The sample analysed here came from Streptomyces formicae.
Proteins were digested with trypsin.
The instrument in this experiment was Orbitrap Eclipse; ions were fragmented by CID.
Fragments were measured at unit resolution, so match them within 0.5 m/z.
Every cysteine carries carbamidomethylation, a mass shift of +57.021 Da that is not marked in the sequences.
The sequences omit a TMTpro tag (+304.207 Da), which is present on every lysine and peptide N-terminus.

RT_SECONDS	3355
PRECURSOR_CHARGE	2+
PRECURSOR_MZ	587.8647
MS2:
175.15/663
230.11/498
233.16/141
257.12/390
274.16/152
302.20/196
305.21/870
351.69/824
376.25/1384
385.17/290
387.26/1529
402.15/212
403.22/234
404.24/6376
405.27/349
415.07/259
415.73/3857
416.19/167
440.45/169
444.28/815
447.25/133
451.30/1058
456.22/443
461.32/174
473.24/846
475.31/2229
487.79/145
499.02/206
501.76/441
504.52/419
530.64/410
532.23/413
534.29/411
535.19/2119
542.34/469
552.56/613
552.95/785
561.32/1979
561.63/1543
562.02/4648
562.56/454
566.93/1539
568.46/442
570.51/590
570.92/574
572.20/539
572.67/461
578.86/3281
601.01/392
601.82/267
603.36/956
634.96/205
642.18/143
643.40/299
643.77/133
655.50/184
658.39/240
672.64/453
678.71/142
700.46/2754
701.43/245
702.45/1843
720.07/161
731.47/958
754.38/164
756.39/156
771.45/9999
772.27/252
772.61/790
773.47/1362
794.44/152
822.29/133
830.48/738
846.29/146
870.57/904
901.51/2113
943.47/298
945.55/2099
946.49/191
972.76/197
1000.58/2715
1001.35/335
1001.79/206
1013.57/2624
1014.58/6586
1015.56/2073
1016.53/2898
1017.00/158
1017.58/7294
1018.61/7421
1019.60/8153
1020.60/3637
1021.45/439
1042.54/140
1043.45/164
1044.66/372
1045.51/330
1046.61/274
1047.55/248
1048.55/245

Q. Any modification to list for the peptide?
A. The answer is no.

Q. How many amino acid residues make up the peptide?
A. The peptide has 10 residues.

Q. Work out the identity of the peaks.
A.
y1 175.15
y2-17 257.12
y2 274.16
a1 376.25
y4-17 385.17
y4 402.15
b1 404.24
b1 13C 405.27
y5-17 456.22
y5 473.24
b2 475.31
b3 532.23
prec-18^2 578.86
b4 603.36
y7 643.40
y8 700.46
y8 13C 701.43
b5 702.45
y9 771.45
y9 13C 772.27
b6 773.47
b7 830.48
b8 901.51
b9 1000.58

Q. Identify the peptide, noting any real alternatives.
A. VAGAVAGAVR, 99%

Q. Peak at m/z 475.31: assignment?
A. m/z 475.31 is labelled b2, which refers to the first 2 residues (VA), charge 1+.

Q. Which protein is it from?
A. NAD-dependent malic enzyme (J4032_31740, A0ABY3X089), residues 452 to 461; number of other genes with the same peptide: 1.

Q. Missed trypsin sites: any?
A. There are none.